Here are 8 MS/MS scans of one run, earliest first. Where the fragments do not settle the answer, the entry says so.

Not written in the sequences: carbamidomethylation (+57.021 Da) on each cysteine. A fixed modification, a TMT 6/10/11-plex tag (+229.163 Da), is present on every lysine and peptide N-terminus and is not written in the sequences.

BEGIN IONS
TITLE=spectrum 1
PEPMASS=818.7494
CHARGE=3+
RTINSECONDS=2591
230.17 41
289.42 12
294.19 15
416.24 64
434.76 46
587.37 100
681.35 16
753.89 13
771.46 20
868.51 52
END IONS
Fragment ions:
587.37	y4
294.19	y4(2+)
771.46	y6
868.51	y7
434.76	y7(2+)
416.24	b2
230.17	intact tag
Candidate: ADHRSS[+79.9663]PNVANQPPSPGGK
Reliability: 45%
Could also be: ADHRS[+79.9663]SPNVANQPPSPGGK 15%; something else 40%

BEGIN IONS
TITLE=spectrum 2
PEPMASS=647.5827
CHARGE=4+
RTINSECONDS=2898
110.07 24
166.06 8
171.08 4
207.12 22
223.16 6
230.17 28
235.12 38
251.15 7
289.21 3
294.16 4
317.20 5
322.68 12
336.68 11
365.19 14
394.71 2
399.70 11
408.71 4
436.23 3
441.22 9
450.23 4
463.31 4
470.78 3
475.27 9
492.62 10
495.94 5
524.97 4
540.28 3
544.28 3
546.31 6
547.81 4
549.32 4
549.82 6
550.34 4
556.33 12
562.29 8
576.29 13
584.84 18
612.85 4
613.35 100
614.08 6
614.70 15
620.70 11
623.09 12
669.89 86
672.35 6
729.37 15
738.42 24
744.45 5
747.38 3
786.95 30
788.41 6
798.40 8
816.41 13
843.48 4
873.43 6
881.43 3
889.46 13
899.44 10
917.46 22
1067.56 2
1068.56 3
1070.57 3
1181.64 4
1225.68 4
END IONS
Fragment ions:
463.31	y2
550.34	y3
556.33	y9(2+)
584.84	y10(2+)
613.35	y11(2+)
669.89	y12(2+)
738.42	y13(2+)
492.62	y13(3+)
786.95	y14(2+)
524.97	y14(3+)
317.20	b1
475.27	b3
546.31	b4
843.48	y6-NH3
470.78	y7-NH3(2+)
547.81	y9-NH3(2+)
672.35	b6-H3PO4
729.37	b7-H3PO4
816.41	b8-H3PO4
917.46	b9-H3PO4
576.29	b11-H3PO4(2+)
289.21	a1
623.09	prec-H3PO4(4+)
207.12	internal-PH-CO
223.16	internal-HL-CO
235.12	internal-PH
251.15	internal-HL
365.19	internal-HLGG
110.07	imm H
230.17	intact tag
Candidate: SGTAS[+79.9663]GGSTPHLGGPGPGRPSSK
Reliability: 90%
Could also be: SGTASGGS[+79.9663]TPHLGGPGPGRPSSK 5%

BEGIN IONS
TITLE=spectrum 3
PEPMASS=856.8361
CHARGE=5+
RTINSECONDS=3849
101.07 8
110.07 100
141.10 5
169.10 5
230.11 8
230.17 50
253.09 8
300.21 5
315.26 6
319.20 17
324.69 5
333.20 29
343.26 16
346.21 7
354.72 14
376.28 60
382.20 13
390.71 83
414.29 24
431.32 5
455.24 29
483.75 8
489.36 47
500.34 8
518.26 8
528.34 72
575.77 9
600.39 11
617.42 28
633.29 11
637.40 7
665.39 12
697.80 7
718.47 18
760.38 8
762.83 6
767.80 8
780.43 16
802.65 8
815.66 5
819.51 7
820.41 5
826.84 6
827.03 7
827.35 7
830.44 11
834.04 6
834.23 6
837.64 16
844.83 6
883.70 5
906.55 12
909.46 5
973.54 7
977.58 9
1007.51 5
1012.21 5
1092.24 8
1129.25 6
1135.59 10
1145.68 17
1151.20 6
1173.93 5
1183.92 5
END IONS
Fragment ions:
376.28	y1
489.36	y2
617.42	y3
718.47	y4
819.51	y5
906.55	y6
977.58	y7
1145.68	y9
343.26	b1
414.29	b2
528.34	b3
665.39	b4
333.20	b4(2+)
780.43	b5
390.71	b5(2+)
909.46	b6
455.24	b6(2+)
483.75	b7(2+)
600.39	y3-NH3
324.69	b4-NH3(2+)
382.20	b5-NH3(2+)
518.26	b8-H3PO4(2+)
575.77	b9-H3PO4(2+)
633.29	b10-H3PO4(2+)
697.80	b11-H3PO4(2+)
315.26	a1
500.34	a3
637.40	a4
141.10	internal-PA-CO
169.10	internal-PA
230.11	internal-TQ
253.09	internal-HD
101.07	imm Q
110.07	imm H
230.17	intact tag
Candidate: LANHDEGS[+79.9663]DDEEEETPKKQNTPAASTTQLK
Reliability: 99%

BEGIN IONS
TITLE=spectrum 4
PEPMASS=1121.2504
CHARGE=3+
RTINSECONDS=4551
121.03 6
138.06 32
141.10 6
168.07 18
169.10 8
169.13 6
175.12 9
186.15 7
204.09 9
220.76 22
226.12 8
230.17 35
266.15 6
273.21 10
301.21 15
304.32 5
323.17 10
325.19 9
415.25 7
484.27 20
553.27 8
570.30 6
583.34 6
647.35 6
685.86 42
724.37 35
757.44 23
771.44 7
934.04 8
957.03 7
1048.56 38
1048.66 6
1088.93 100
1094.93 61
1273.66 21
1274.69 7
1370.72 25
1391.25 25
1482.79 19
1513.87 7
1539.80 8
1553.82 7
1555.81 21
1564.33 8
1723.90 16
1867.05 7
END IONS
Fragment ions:
175.12	y1
570.30	y6
724.37	y8
1048.56	y11
1273.66	y13
1370.72	y14
685.86	y14(2+)
301.21	b1
415.25	b2
553.27	y6-NH3
484.27	b3-H3PO4
583.34	b4-H3PO4
771.44	b14-H3PO4(2+)
273.21	a1
266.15	internal-PAP
323.17	internal-PPQ
325.19	internal-QPV
647.35	internal-PPQPVQ
230.17	intact tag
Candidate: ANS[+79.9663]VQAARPAPAPVPSPAPPQPVQPGPPGGSR
Reliability: 90%

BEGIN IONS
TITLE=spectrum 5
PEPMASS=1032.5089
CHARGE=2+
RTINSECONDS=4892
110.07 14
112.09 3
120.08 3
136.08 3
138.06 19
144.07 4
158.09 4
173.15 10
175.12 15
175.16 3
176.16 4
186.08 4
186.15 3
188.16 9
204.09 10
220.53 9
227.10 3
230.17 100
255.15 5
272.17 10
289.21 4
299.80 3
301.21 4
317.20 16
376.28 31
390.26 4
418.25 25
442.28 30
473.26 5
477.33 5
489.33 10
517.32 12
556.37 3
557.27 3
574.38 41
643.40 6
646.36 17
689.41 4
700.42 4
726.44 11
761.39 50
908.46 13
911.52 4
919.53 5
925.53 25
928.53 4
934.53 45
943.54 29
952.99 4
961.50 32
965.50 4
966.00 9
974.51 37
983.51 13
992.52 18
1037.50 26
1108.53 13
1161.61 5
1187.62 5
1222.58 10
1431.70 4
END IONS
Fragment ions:
376.28	y1
477.33	y2
574.38	y3
317.20	b1
418.25	b2
517.32	b3
646.36	b4
761.39	b5
908.46	b6
1037.50	b7
1108.53	b8
1222.58	b9
556.37	y3-H2O
643.40	y4-H3PO4
289.21	a1
390.26	a2
489.33	a3
983.51	prec-H3PO4(2+)
120.08	imm F
230.17	intact tag
Candidate: STVEDFEANTS[+79.9663]PTK
Reliability: 95%

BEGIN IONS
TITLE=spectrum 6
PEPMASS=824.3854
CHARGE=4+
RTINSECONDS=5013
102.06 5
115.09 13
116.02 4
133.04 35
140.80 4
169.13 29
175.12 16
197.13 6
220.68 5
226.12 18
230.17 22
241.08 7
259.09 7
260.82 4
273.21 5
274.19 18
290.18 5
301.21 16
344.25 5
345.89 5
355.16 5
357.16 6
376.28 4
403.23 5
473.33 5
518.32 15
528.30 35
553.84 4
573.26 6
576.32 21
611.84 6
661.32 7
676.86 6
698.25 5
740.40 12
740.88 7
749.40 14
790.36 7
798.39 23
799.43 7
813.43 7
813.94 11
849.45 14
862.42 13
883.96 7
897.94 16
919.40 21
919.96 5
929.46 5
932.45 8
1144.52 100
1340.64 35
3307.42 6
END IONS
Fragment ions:
175.12	y1
274.19	y2
403.23	y3
661.32	y5
790.36	y6
919.40	y7
1144.52	y9
1340.64	y11
301.21	b1
576.32	b7(2+)
611.84	b8(2+)
740.88	b10(2+)
798.39	b11(2+)
862.42	b12(2+)
897.94	b13(2+)
528.30	b4-H3PO4
749.40	b11-H3PO4(2+)
813.43	b12-H3PO4(2+)
273.21	a1
344.25	a2
169.13	internal-PV-CO
197.13	internal-PV
226.12	internal-PQ
241.08	internal-EE-H2O
259.09	internal-EE
355.16	internal-PQE
357.16	internal-CPV
102.06	imm E
133.04	imm C(cam)
230.17	intact tag
813.94	b12-H3PO4(2+) isotope
Candidate: AASS[+79.9663]PAKAEEDQACPVPQEEEEEVR
Reliability: 70%
Could also be: AAS[+79.9663]SPAKAEEDQACPVPQEEEEEVR 30%

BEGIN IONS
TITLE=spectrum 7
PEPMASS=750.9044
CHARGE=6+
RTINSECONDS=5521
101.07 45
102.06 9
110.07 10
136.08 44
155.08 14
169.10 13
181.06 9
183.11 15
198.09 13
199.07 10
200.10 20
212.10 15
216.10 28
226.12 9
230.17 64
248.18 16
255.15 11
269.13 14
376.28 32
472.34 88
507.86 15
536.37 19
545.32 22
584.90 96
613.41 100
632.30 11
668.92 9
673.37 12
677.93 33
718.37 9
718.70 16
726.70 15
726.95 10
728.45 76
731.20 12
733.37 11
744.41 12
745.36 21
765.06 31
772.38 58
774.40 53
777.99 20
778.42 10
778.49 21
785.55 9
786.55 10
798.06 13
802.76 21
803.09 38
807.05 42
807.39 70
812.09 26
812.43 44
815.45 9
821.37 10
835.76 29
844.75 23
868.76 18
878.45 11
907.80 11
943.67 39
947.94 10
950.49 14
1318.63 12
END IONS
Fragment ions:
376.28	y1
943.67	y4
472.34	y4(2+)
507.86	y5(2+)
536.37	y6(2+)
584.90	y7(2+)
613.41	y8(2+)
677.93	y9(2+)
728.45	y10(2+)
777.99	y11(2+)
545.32	b3
673.37	b5
744.41	b6
815.45	b7
1318.63	b12
821.37	b14(2+)
947.94	b16(2+)
632.30	b16(3+)
807.05	b22(3+)
844.75	b23(3+)
668.92	y9-H2O(2+)
772.38	b14-H3PO4(2+)
155.08	internal-GP
169.10	internal-AP
198.09	internal-QS-H2O
200.10	internal-AQ
212.10	internal-GPG
216.10	internal-QS
226.12	internal-PGA
101.07	imm Q
102.06	imm E
230.17	intact tag
778.49	y11(2+) isotope
807.39	b22(3+) isotope
Candidate: SLDGAAAAESTDRS[+79.9663]PRPTSAPAIAQSQVTEGPGAPIKK
Reliability: 85%
Could also be: something else 15%

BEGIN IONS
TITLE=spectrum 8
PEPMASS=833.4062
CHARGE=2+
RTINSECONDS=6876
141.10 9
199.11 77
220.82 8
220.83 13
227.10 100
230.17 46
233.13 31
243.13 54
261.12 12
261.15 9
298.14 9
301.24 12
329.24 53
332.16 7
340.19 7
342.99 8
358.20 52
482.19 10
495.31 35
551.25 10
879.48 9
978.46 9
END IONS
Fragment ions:
261.15	y2
358.20	y3
329.24	b1
243.13	y2-H2O
340.19	y3-H2O
495.31	b3-H3PO4
879.48	b7-H3PO4
301.24	a1
298.14	internal-APE
332.16	internal-PYA
230.17	intact tag
Candidate: VPS[+79.9663]PTGEPYAPEL
Reliability: 90%

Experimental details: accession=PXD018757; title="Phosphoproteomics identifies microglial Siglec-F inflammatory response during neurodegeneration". This one is from Mus musculus. Sample details: method: TMT labelled, phosphopeptide enrichment, LC-MS/MS. Proteins were proteolysed with trypsin. Fragmentation | HCD.